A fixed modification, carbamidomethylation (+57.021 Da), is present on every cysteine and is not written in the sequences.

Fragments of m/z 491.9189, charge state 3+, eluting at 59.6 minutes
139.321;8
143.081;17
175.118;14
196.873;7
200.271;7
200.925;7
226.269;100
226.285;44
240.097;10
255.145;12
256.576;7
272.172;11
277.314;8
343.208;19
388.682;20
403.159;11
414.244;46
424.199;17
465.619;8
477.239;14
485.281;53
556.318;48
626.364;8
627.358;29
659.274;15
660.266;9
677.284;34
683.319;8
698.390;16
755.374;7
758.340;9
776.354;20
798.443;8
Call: QQYAADVAAAAAAPR
Conf.: 99%
Could also be: none close
Mods: none
Elemental formula: C63H100N20O21
Calculated monoisotopic mass: 1472.7372 Da
Precursor error: -1.6 ppm
Intensity explained: 57%
Backbone bonds with an ion: 9 of 14
Organism: Chlamydomonas reinhardtii
Observed mass: 1472.735 Da
Order not fixed by the main ion series: Q1-D6
What each peak is:
139.321;8 "?"
143.081;17 "int AA"
175.118;14 "y(1)"
196.873;7 "?"
200.271;7 "?"
200.925;7 "?"
226.269;100 "?"
226.285;44 "?"
240.097;10 "b(2)-NH3"
255.145;12 "y(2)-NH3"
256.576;7 "?"
272.172;11 "y(2)"
277.314;8 "?"
343.208;19 "y(3)"
388.682;20 "?"
403.159;11 "b(3)-NH3"
414.244;46 "y(4)"
424.199;17 "?"
465.619;8 "?"
477.239;14 "?"
485.281;53 "y(5)"
556.318;48 "y(6)"
626.364;8 "?"
627.358;29 "y(7)"
659.274;15 "b(6)-H2O"
660.266;9 "b(6)-NH3"
677.284;34 "b(6)"
683.319;8 "?"
698.390;16 "y(8)"
755.374;7 "?"
758.340;9 "b(7)-H2O"
776.354;20 "b(7)"
798.443;8 "?"

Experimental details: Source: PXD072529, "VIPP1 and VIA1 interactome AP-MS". Species in the dataset: Synechocystis sp. PCC 6803 and Chlamydomonas reinhardtii. Sample details: extract: co-immunoprecipitation eluate, in-gel trypsin digest. Protein cleavage by trypsin. Fragmentation: HCD.